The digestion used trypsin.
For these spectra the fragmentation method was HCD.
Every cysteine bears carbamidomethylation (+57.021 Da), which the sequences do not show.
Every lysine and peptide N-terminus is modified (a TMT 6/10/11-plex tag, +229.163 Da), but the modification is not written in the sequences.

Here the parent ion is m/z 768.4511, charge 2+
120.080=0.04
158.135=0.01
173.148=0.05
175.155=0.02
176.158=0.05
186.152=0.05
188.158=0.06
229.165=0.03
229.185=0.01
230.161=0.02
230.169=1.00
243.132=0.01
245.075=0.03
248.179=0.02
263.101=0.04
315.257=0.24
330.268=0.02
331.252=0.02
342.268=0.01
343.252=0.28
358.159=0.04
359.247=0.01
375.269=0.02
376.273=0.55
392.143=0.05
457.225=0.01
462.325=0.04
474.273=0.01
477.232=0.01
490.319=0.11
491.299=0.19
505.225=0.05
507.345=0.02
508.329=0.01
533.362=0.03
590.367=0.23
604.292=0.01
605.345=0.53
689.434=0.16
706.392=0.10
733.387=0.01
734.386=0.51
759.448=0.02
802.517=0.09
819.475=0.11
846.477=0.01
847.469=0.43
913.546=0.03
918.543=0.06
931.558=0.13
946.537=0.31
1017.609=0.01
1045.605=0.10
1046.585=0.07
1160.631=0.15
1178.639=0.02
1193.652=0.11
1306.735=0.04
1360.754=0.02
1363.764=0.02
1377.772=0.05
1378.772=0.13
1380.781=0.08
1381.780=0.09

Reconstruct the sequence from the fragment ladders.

The precursor ion at m/z 768.4511 carries charge 2+, so its neutral mass is 1534.888 Da.

y series | from C-terminus | start H2O + H+ (19.018):
y1 376.273: +357.255 = K(+229.16)
y2 491.299: +115.026 = D
y3 590.367: +99.068 = V
y4 689.434: +99.067 = V
y5 802.517: +113.083 = L/I
y6 931.558: +129.041 = E
y7 1046.585: +115.027 = D
y8 1193.652: +147.067 = F
What is left from the last y ion to MH+: 342.24 = L/I with the terminal +229.16

b series from the N-terminal end, starting value H+ (1.007):
b1 343.252: +342.245 = L/I with the terminal +229.16
b2 490.319: +147.067 = F
b3 605.345: +115.026 = D
b4 734.386: +129.041 = E
b5 847.469: +113.083 = L/I
b6 946.537: +99.068 = V
b7 1045.605: +99.068 = V
b8 1160.631: +115.026 = D
Remainder from the last b ion to MH+ minus water: 357.25 = K(+229.16)

The sequence assigned to this spectrum is LFDELVVDK, and its computed mass is 1534.901 Da. These steps cannot tell L from I.

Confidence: confident, 99%
Annotated peaks: 120.080 -> imm F | 230.169 -> tag ion | 243.132 -> EL internal | 245.075 -> DE internal | 263.101 -> FD internal | 315.257 -> a1+ | 343.252 -> b1+ | 358.159 -> DEL internal | 359.247 -> y1-NH3+ | 376.273 -> y1+ | 392.143 -> FDE internal | 457.225 -> DELV internal | 462.325 -> a2+ | 474.273 -> y2-NH3+ | 490.319 -> b2+ | 491.299 -> y2+ | 505.225 -> FDEL internal | 590.367 -> y3+ | 605.345 -> b3+ | 689.434 -> y4+ | 706.392 -> a4+ | 734.386 -> b4+ | 759.448 -> parent-H2O++ | 802.517 -> y5+ | 819.475 -> a5+ | 847.469 -> b5+ | 913.546 -> y6-H2O+ | 918.543 -> a6+ | 931.558 -> y6+ | 946.537 -> b6+ | 1017.609 -> a7+ | 1045.605 -> b7+ | 1046.585 -> y7+ | 1160.631 -> b8+ | 1193.652 -> y8+